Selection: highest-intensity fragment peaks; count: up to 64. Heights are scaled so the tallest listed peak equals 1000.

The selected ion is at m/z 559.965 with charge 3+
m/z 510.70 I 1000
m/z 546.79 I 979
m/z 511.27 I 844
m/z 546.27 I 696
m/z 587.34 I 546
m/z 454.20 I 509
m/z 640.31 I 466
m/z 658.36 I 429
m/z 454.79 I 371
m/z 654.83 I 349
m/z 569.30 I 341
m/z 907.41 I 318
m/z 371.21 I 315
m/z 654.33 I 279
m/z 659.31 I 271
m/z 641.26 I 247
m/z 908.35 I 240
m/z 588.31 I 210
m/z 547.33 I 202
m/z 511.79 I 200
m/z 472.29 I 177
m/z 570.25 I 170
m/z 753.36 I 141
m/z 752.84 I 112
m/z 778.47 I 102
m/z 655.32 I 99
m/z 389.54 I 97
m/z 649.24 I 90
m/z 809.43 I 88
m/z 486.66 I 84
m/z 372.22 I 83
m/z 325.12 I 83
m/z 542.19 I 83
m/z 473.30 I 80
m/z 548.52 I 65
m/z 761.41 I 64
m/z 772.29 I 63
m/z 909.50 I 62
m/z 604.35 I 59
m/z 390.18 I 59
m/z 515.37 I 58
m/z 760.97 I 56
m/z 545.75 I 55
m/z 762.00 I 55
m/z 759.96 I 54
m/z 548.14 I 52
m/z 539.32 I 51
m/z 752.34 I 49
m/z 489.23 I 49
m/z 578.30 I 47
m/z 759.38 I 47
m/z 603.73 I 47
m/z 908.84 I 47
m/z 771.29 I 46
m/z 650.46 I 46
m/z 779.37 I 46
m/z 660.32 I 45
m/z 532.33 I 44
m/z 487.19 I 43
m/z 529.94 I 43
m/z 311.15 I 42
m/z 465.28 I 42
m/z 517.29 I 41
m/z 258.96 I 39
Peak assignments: 371.21: y3 +PVR, 472.29: y4 +T, 587.34: y5 +D, 658.36: y6 +A, 515.37: y9 2+ +EEL, 465.28: b1 +(tmtpro)-C(cam), 578.30: b2 +L, 649.24: b3 +A, 778.47: b4 +E, 907.41: b5 +E, 510.70: b6 2+ +L, 546.79: b7 2+ +A, 654.33: b9 2+ +DT, 752.84: b11 2+ +PV, 372.22: y3 isotope, 588.31: y5 isotope, 779.37: b4 isotope
Potential peptides:
1) (tmtpro)-C(cam)LAEELADTPVR | high, 99%
Formula: C65[13C]7H121N17[15N]2O24S; Monoisotopic mass: 1676.8728 Da; Share of listed intensity explained: 41%; Cleavages seen: 10 of 11; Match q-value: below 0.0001; Stretches of unproven order: P10-V11

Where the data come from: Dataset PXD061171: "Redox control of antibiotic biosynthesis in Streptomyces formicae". Sample from Streptomyces formicae. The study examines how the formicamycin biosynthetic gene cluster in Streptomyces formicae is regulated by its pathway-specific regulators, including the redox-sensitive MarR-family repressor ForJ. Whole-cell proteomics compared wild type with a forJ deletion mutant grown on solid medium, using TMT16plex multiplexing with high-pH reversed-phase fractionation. Recorded for this sample: material: whole-cell biomass; medium: SFM agar; time: 5 days growth. Proteolysis: trypsin. MS/MS on Orbitrap Eclipse, fragmentation by CID. Fragment m/z values are accurate only to about 0.5.